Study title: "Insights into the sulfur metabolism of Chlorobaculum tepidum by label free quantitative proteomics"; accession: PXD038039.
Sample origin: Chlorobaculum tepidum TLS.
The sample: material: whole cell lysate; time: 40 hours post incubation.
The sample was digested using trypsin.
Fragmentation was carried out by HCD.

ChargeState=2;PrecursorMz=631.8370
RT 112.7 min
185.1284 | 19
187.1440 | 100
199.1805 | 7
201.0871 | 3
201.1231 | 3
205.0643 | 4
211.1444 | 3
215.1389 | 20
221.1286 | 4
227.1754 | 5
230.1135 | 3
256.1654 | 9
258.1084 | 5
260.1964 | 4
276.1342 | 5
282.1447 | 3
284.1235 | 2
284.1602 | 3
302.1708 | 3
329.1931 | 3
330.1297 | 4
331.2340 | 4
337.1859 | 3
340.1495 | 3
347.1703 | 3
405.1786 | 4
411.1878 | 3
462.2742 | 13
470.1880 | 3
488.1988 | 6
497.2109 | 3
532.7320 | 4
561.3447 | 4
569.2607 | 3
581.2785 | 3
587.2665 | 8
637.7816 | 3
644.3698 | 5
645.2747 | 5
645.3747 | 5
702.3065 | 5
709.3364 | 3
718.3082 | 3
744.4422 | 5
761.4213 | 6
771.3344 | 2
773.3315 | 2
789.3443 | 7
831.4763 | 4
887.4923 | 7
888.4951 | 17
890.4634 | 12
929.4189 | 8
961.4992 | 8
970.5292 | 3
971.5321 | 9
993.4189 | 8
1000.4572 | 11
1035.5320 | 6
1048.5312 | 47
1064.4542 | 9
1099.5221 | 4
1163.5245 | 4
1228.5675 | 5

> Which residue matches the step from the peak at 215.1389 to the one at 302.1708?
The gap is 87.0319, which matches serine (S), residue mass 87.0320.

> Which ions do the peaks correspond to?
a2 187.1440, int(AE) 201.0871, int(IS) 201.1231, b2 215.1389, y2 260.1964, b3-18 284.1602, b3 302.1708, int(AEE) 330.1297, y3 331.2340, y4 462.2742, y5 561.3447, y7 761.4213, y8 890.4634, y9 961.4992, y10 1048.5312

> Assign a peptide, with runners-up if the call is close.
TISAEEAVMAIK (very strong)
Probably co-isolated: ALAAFQEVAGYQHDM(ox)AR/3 at m/z 631.97, with b2 185.1284, b3 256.1654, y5 645.2747, y6 773.3315, y8 993.4189, y9 1064.4542, y10 1163.5245